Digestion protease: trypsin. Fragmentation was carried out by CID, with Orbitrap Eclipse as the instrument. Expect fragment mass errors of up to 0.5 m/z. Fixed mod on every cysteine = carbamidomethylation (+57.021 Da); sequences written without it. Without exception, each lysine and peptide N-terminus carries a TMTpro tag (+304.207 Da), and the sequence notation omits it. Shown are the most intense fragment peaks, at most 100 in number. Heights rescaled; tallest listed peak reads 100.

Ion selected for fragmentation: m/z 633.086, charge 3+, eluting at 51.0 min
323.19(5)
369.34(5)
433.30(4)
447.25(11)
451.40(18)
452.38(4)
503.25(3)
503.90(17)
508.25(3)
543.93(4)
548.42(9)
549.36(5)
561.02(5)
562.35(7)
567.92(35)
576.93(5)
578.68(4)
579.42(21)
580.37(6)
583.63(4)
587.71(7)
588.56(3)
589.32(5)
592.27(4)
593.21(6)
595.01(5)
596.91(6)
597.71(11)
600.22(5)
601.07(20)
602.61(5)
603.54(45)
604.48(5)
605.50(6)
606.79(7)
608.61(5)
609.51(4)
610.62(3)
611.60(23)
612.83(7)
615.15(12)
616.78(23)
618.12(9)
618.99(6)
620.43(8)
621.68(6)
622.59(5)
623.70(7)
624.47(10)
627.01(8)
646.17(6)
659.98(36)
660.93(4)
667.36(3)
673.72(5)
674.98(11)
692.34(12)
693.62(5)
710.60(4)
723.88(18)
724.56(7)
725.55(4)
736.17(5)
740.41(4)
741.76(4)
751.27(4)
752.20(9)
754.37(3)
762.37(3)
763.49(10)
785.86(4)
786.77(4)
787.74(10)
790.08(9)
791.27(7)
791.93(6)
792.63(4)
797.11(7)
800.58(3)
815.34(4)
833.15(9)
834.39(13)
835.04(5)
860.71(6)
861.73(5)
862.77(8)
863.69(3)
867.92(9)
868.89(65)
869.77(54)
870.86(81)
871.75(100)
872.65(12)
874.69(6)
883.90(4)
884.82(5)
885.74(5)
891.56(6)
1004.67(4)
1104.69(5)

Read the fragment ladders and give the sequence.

A neutral mass of 1896.236 Da follows from the precursor at m/z 633.086 with charge 3+.

Series: y; read from: C-terminus; start: water plus a proton (19.018):
y1 451.40: +432.38 = K(+304.21)
y2 579.42: +128.02 = Q
y3 692.34: +112.92 = L/I
y4 763.49: +71.15 = A
y5 891.56: +128.07 = Q
y6 1004.67: +113.11 = L/I
From the last y ion up to MH+: 892.57 = a gap, perhaps K(+304.21) + R, after taking off the terminal +304.21

From these steps alone: [892.57]LQALQK. I and L are not distinguished.

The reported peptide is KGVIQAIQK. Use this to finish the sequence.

(+304.21)-K(+304.21)GV weighs 892.599, for the gap of 892.57.
The peptide's calculated mass is 1896.234 Da.

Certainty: 99%
Ion assignments:
451.40,y1
579.42,y2
692.34,y3
763.49,y4
891.56,y5
1004.67,y6
447.25,b3++
503.90,b4++
567.92,b5++
603.54,b6++
659.98,b7++
723.88,b8++
452.38,y1 13C
580.37,y2 13C